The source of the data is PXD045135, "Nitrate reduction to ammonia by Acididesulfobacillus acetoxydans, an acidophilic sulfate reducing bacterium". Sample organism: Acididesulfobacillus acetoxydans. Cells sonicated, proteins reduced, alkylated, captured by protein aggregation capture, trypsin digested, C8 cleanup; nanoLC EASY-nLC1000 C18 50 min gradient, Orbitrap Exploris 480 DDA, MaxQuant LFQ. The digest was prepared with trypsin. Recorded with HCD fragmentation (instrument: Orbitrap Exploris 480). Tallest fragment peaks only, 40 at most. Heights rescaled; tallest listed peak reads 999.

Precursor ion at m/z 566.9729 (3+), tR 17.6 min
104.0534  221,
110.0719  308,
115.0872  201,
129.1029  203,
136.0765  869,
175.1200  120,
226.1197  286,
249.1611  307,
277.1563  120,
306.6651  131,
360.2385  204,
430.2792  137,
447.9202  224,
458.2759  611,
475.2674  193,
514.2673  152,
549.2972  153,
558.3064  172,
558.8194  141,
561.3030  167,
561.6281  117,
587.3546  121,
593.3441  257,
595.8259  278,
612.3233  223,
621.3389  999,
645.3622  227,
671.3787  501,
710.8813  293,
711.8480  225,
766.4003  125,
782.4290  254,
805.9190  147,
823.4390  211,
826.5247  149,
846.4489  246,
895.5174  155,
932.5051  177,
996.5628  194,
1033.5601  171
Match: unknown
Some peaks fit a peptide that may have been co-isolated: RSTIYPQMVGHTIAVHDGRK [z=4] - y3 = 360.2385, y5 = 612.3233, b5 = 621.3389, y7 = 782.4290, b7 = 846.4489, y9 = 996.5628